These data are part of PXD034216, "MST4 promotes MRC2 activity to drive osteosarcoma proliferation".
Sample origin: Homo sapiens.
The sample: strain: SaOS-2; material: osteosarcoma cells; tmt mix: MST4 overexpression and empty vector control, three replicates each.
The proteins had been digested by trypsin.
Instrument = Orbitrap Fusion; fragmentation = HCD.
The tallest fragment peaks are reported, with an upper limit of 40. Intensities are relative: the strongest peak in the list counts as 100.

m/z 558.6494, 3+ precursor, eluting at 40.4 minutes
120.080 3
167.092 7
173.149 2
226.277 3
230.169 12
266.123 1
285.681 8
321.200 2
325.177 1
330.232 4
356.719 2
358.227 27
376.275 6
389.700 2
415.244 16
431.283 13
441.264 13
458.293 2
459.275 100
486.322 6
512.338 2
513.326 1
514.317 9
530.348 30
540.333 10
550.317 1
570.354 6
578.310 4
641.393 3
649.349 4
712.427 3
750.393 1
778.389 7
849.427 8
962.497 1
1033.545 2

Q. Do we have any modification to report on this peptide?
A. Yes, specifically a TMT 6/10/11-plex tag on the N-terminus, carbamidomethylation on H10 and a TMT 6/10/11-plex tag on K11.

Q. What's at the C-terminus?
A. Lysine, symbol K.

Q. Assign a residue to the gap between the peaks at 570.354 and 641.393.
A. The interval measures 71.039 and matches alanine (A), residue mass 71.037.

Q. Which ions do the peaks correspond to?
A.
m/z 376.275: y1
m/z 570.354: y2
m/z 285.681: y2^2
m/z 641.393: y3
m/z 321.200: y3^2
m/z 712.427: y4
m/z 356.719: y4^2
m/z 578.310: b3
m/z 649.349: b4
m/z 778.389: b5
m/z 849.427: b6
m/z 1033.545: b8
m/z 550.317: a3
m/z 750.393: a5
m/z 120.080: immonium F
m/z 230.169: tag ion

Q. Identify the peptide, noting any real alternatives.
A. (+229.16)-SNFAEALAAH(+57.02)K(+229.16)
Reliability: 0.90

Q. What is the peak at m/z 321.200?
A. The peak at m/z 321.200 comes from y3^2, that is, the last 3 residues (AHK), charge 2+.